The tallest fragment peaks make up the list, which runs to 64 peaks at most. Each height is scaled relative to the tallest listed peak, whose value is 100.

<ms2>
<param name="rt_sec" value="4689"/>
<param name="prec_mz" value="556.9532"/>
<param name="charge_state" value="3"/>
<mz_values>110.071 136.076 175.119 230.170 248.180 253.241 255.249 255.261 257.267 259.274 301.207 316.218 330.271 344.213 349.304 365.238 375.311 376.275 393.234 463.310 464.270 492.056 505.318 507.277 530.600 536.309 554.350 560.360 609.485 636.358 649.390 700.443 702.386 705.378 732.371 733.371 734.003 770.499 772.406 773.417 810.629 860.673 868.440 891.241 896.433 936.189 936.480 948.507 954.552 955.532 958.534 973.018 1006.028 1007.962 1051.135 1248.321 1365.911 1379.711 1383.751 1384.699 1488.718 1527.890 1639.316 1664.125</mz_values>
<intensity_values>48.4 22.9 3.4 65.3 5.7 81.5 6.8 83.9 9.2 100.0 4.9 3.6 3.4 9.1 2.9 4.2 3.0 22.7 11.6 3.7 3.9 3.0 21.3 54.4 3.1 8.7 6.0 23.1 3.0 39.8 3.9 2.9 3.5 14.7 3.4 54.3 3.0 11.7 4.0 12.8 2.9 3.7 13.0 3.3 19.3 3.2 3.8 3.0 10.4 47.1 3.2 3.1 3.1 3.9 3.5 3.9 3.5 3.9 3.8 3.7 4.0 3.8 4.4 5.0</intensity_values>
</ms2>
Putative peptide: (+229.16)-YNPEYHMEK(+229.16) - 99%
Modifications: a TMT 6/10/11-plex tag on the N-terminus and a TMT 6/10/11-plex tag on K9; Chemical formula: C70[13C]8H115N15[15N]2O21S; Calculated monoisotopic mass: 1667.8383 Da; Mass error: -0.3 ppm; Bond coverage: 7 of 8; Protein's organism: Mytilus galloprovincialis
Annotation: 230.170 [tag ion], 507.277 [b2], 733.371 [b4], 110.071 [immonium H], 636.358 [y3], 136.076 [immonium Y], 376.275 [y1], 505.318 [y2], 896.433 [b5], 705.378 [a4], 868.440 [a5], 773.417 [y4], 393.234 [b1], 365.238 [a1], 936.480 [y5]

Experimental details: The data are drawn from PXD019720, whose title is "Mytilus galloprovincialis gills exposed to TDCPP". The origin of the sample is Mytilus galloprovincialis. Sample conditions: run type: fraction series; material: gills; mixed conditions: control, solvent control (acetone) and TDCPP 10 µg/L at 7 and 28 days; extract: high pH reversed-phase peptide fraction; fraction: fraction 6. Proteins were proteolysed with trypsin. The mass spectrometer used for acquisition was LTQ Orbitrap Elite.